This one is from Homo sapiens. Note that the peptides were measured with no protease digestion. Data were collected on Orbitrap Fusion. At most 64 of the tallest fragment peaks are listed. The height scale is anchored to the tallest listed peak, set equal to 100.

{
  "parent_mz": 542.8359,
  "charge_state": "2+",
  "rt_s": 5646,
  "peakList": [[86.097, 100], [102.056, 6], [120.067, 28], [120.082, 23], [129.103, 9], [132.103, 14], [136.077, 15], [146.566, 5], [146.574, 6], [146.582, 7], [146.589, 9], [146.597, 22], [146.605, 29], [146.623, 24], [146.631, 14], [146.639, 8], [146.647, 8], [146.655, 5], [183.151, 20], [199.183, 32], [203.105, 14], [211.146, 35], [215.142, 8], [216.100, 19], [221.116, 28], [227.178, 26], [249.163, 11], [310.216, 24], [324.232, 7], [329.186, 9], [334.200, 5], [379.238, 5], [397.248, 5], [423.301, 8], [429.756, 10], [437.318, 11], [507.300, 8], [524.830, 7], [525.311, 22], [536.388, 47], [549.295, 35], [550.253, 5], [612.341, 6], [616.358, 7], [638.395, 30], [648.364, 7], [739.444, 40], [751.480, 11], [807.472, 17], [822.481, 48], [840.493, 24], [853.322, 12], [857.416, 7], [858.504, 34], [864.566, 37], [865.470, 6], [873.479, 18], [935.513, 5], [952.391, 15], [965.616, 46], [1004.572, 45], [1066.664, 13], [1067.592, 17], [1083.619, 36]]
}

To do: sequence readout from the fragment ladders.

The precursor m/z of 542.8359 at charge 2+ translates to a neutral mass of 1083.657 Da.

The y series is read from the C-terminus and starts from water plus a proton (19.018):
y1 120.067: +101.049 = T
y2 221.116: +101.049 = T
y3 334.200: +113.084 = L/I
y5 549.295: +215.095 = a gap consistent with N + T, or Q + S
y6 648.364: +99.069 = V
y8 858.504: +210.140 = a gap consistent with L/I + P
MH+ - last y ion: 226.16 = a mass that would fit L/I + L/I

b series (read from the N-terminus; start 1.007, a proton):
b2 227.178: +226.171 = a mass that would fit L/I + L/I
b3 324.232: +97.054 = P
b4 437.318: +113.086 = L/I
b5 536.388: +99.070 = V
b7 751.480: +215.092 = a gap consistent with N + T, or Q + S
b8 864.566: +113.086 = L/I
b9 965.616: +101.050 = T
From the final b ion to the whole peptide (MH+ minus water): 101.04 = T

Result: [gap 226.171]PLV[gap 215.092]LTT, incomplete where a mass is shown. L stands for leucine or isoleucine, which have the same mass.

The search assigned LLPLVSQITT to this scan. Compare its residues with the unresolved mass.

226.171 Da is LL, whose residues add up to 226.168.
215.092 Da is SQ, whose residues add up to 215.091.
Calculated mass 1083.654 Da; observed 1083.657 Da.

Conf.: near certain
Peak annotations:
* 86.10 = immonium L/I
* 536.39 = b5
* 965.62 = b9
* 864.57 = b8
* 211.15 = int(LP)
* 549.30 = y5
* 858.50 = y8
* 199.18 = a2
* 638.40 = int(PLVSQI)
* 221.12 = y2
* 120.07 = y1
* 227.18 = b2
* 310.22 = int(PLV)
* 840.49 = y8-H2O
* 525.31 = int(PLVSQ)
* 183.15 = int(LP-CO)
* 216.10 = int(SQ)
* 203.11 = y2-H2O
* 751.48 = b7
* 437.32 = b4
* 329.19 = int(SQI)
* 423.30 = int(LPLV)
* 215.14 = int(IT)
* 324.23 = b3
* 648.36 = y6
* 102.06 = y1-H2O
* 397.25 = int(PLVS)
* 334.20 = y3